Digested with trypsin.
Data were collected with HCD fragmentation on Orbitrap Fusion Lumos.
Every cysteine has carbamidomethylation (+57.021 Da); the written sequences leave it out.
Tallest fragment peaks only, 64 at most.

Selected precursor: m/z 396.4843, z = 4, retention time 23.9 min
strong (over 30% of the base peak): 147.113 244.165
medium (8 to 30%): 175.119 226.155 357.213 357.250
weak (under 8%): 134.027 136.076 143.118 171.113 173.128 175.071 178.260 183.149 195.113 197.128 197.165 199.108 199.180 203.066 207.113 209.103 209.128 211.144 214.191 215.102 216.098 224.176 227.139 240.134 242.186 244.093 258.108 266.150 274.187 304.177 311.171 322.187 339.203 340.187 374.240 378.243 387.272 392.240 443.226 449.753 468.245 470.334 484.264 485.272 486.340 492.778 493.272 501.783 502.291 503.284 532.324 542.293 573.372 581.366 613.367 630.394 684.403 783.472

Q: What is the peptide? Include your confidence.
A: KIDQKAVDSQILPK
Conf.: very strong, 99%

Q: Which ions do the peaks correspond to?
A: 143.118 [int AV-CO], 147.113 [y1], 171.113 [int AV], 175.071 [int DS-CO], 183.149 [int LP-CO], 203.066 [int DS], 211.144 [int LP], 214.191 [a2], 215.102 [int VD], 216.098 [int SQ], 224.176 [b2-H2O], 226.155 [y2-H2O], 227.139 [y2-NH3], 242.186 [b2], 244.093 [int DQ], 244.165 [y2], 339.203 [b3-H2O], 340.187 [b3-NH3], 357.213 [b3], 357.250 [y3], 392.240 [b7^2+], 443.226 [int DQKA], 449.753 [b8^2+], 468.245 [b4-NH3], 470.334 [y4], 484.264 [b9-H2O^2+], 485.272 [b4], 493.272 [b9^2+], 581.366 [y5-NH3], 613.367 [b5], 684.403 [b6], 783.472 [b7]

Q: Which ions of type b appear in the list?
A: b2, b3, b4, b5, b6, b7, b8 and b9.

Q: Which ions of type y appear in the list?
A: y1, y2, y3 and y4.

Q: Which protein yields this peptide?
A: Large ribosomal subunit protein eL6 (RPL6, Q02878), residues 247 to 260.

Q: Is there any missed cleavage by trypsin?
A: The count is 2, after K1 and K5.